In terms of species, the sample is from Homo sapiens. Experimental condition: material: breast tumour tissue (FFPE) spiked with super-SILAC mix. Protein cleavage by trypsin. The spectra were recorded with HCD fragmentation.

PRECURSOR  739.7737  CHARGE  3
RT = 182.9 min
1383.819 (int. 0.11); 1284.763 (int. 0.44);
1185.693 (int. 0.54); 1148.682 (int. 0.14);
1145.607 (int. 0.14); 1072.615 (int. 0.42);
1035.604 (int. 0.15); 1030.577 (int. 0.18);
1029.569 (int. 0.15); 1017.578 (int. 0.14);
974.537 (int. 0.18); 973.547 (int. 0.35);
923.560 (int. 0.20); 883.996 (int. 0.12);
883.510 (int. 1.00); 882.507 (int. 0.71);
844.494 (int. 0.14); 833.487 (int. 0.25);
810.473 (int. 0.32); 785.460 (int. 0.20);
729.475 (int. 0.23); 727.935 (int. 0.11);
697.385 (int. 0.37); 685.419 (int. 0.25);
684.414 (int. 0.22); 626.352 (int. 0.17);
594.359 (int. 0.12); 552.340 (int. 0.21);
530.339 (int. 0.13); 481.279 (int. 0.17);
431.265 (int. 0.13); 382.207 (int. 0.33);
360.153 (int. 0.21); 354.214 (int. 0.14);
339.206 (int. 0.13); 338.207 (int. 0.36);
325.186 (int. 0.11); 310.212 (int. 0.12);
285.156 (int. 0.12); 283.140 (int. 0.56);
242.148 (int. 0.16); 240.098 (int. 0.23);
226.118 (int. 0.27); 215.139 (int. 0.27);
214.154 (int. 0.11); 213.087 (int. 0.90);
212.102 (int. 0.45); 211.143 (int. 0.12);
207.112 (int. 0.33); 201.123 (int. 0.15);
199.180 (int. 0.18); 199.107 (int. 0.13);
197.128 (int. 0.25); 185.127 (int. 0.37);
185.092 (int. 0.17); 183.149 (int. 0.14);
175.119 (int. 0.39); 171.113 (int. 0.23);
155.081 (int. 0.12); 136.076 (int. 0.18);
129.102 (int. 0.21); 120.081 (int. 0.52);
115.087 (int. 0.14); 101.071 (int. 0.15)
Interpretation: (pyro)-QLLLTPNAVVIVEDAKVKQR, firm
Calculated monoisotopic mass: 2216.2893 Da
Backbone bonds with an ion: 14 of 19
Protein match: Unconventional myosin-Ic (MYO1C, O00159)
Observed mass: 2216.299 Da
Stretches of unproven order: Q1-L3, P6-N7, A15-K16, K18-Q19
Fragment matches: 175.119 -> y1+, 431.265 -> y3+, 530.339 -> y4+, 729.475 -> y6+, 844.494 -> y7+, 973.547 -> y8+, 1072.615 -> y9+, 1185.693 -> y10+, 1284.763 -> y11+, 1383.819 -> y12+, 727.935 -> y13++, 833.487 -> y15++, 883.996 -> y16++, 338.207 -> b3+, 552.340 -> b5+, 207.112 -> b2-H2O+, 197.128 -> a2+, 310.212 -> a3+, 283.140 -> internal-PNA, 285.156 -> internal-NAV, 382.207 -> internal-PNAV, 481.279 -> internal-PNAVV, 594.359 -> internal-PNAVVI, 101.071 -> Imm-Q